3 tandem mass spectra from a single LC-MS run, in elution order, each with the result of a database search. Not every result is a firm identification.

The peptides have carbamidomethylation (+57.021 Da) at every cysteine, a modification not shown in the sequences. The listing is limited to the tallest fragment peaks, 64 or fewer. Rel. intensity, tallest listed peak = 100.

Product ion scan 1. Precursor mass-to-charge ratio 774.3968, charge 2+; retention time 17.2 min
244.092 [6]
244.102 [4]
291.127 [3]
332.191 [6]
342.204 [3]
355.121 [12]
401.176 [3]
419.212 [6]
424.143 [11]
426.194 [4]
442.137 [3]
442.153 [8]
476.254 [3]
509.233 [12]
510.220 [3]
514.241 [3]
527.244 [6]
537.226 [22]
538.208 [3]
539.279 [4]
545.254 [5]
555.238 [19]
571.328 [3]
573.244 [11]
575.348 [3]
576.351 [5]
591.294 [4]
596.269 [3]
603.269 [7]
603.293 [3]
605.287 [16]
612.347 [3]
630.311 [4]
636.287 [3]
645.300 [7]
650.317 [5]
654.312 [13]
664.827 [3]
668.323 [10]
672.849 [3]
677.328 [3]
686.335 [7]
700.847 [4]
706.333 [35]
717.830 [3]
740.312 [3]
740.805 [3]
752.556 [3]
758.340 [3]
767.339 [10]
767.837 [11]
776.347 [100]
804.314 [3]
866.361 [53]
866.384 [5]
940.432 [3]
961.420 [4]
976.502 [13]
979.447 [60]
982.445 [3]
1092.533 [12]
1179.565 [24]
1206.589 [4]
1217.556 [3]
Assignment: VLETEGSQESTVIR (weak)
Identified fragments:
244.092 [6] (?)
244.102 [4] (?)
291.127 [3] (?)
332.191 [6] (?)
342.204 [3] (b3)
355.121 [12] (?)
401.176 [3] (?)
419.212 [6] (?)
424.143 [11] (?)
426.194 [4] (?)
442.137 [3] (?)
442.153 [8] (?)
476.254 [3] (?)
509.233 [12] (?)
510.220 [3] (?)
514.241 [3] (?)
527.244 [6] (?)
537.226 [22] (?)
538.208 [3] (?)
539.279 [4] (?)
545.254 [5] (?)
555.238 [19] (?)
571.328 [3] (?)
573.244 [11] (?)
575.348 [3] (y5)
576.351 [5] (?)
591.294 [4] (?)
596.269 [3] (?)
603.269 [7] (?)
603.293 [3] (?)
605.287 [16] (?)
612.347 [3] (?)
630.311 [4] (?)
636.287 [3] (?)
645.300 [7] (?)
650.317 [5] (?)
654.312 [13] (?)
664.827 [3] (?)
668.323 [10] (y12^2)
672.849 [3] (?)
677.328 [3] (?)
686.335 [7] (?)
700.847 [4] (?)
706.333 [35] (?)
717.830 [3] (?)
740.312 [3] (?)
740.805 [3] (?)
752.556 [3] (?)
758.340 [3] (?)
767.339 [10] (?)
767.837 [11] (?)
776.347 [100] (?)
804.314 [3] (?)
866.361 [53] (?)
866.384 [5] (?)
940.432 [3] (?)
961.420 [4] (?)
976.502 [13] (y9)
979.447 [60] (?)
982.445 [3] (?)
1092.533 [12] (?)
1179.565 [24] (?)
1206.589 [4] (y11)
1217.556 [3] (?)

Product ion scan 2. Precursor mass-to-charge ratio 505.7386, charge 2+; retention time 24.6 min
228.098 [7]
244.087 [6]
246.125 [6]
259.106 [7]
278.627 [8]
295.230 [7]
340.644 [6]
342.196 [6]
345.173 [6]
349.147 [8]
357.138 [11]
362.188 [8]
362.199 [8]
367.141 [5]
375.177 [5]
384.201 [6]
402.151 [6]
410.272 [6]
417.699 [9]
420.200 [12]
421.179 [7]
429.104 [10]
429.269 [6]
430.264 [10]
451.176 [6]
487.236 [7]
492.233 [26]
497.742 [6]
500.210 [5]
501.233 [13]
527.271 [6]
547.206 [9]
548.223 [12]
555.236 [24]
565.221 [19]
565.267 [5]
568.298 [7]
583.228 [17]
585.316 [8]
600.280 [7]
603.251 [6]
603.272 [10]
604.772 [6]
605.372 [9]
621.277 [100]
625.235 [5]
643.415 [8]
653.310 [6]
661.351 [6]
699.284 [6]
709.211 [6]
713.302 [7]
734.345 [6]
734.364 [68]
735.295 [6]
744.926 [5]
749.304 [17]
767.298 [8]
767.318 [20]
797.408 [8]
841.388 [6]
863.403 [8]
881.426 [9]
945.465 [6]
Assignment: EFIEMWR (moderate)
Identified fragments:
228.098 [7] (?)
244.087 [6] (?)
246.125 [6] (?)
259.106 [7] (b2-18)
278.627 [8] (?)
295.230 [7] (?)
340.644 [6] (?)
342.196 [6] (?)
345.173 [6] (?)
349.147 [8] (?)
357.138 [11] (?)
362.188 [8] (?)
362.199 [8] (?)
367.141 [5] (?)
375.177 [5] (?)
384.201 [6] (?)
402.151 [6] (?)
410.272 [6] (?)
417.699 [9] (?)
420.200 [12] (?)
421.179 [7] (?)
429.104 [10] (?)
429.269 [6] (?)
430.264 [10] (?)
451.176 [6] (?)
487.236 [7] (?)
492.233 [26] (y3)
497.742 [6] (?)
500.210 [5] (?)
501.233 [13] (b4-18)
527.271 [6] (?)
547.206 [9] (?)
548.223 [12] (?)
555.236 [24] (?)
565.221 [19] (?)
565.267 [5] (?)
568.298 [7] (?)
583.228 [17] (?)
585.316 [8] (?)
600.280 [7] (?)
603.251 [6] (?)
603.272 [10] (y4-18)
604.772 [6] (?)
605.372 [9] (?)
621.277 [100] (y4)
625.235 [5] (?)
643.415 [8] (?)
653.310 [6] (?)
661.351 [6] (?)
699.284 [6] (?)
709.211 [6] (?)
713.302 [7] (?)
734.345 [6] (?)
734.364 [68] (y5)
735.295 [6] (?)
744.926 [5] (?)
749.304 [17] (?)
767.298 [8] (?)
767.318 [20] (?)
797.408 [8] (?)
841.388 [6] (?)
863.403 [8] (?)
881.426 [9] (y6)
945.465 [6] (?)

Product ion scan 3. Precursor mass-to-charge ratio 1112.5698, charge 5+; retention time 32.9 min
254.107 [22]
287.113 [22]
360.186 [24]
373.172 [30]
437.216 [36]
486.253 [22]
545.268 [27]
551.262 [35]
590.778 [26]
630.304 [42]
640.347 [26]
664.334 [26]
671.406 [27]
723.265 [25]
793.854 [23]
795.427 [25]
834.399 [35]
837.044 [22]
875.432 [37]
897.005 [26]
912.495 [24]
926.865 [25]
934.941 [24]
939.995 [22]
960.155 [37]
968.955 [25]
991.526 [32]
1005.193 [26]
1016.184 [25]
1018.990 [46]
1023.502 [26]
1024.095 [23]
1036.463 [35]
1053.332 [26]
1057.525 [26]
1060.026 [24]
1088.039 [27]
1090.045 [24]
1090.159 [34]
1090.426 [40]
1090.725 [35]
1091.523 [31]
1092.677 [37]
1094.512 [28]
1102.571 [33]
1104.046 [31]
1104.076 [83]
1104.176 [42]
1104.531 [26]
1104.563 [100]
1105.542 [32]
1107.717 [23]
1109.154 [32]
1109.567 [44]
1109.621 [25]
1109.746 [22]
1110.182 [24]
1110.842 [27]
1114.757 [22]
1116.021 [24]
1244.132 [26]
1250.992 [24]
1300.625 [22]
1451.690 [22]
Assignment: unidentified

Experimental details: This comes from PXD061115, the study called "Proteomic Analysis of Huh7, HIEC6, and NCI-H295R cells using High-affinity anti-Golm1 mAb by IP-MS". Species: Homo sapiens. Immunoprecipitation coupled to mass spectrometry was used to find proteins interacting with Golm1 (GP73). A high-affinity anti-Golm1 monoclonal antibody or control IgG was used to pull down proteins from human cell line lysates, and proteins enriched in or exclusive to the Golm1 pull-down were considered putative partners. The proteins were cleaved with trypsin. Data were collected on Bruker Daltonics timsTOF series.